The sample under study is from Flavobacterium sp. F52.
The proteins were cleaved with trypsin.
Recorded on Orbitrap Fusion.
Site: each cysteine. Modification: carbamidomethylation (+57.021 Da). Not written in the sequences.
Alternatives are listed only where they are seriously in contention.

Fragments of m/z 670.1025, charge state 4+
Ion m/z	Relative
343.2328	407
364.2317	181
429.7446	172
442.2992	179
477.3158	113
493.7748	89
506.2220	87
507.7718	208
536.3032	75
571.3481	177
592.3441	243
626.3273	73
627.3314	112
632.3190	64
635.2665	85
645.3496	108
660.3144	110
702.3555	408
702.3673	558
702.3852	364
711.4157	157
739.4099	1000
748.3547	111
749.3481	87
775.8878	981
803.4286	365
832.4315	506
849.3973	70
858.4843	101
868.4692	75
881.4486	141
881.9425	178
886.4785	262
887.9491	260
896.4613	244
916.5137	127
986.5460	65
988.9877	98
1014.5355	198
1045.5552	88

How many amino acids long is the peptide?
A total of 22 residues.

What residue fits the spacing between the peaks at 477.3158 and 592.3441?
The spacing of 115.0283 matches aspartate (D), whose residue mass is 115.0269.

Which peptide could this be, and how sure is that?
ILHIDFFQLFDDKEITMEVPVK, probability 0.99

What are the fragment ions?
  343.2328 y3
  364.2317 b3
  442.2992 y4
  477.3158 b4
  506.2220 internal FDDK
  507.7718 b8^2+
  571.3481 y5
  592.3441 b5
  702.3555 y12^2+
  702.3852 y6
  711.4157 a6
  739.4099 b6
  775.8878 y13^2+
  803.4286 y7
  832.4315 y14^2+
  858.4843 a7
  868.4692 b7-18
  881.4486 b14^2+
  881.9425 b14^2+ 13C
  886.4785 b7
  887.9491 y15-17^2+
  896.4613 y15^2+
  916.5137 y8
  986.5460 a8
  1014.5355 b8
  1045.5552 y9

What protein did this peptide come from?
Large ribosomal subunit protein bL25 (rplY, A0A444W231, Flavobacterium anhuiense), residues 86 to 107.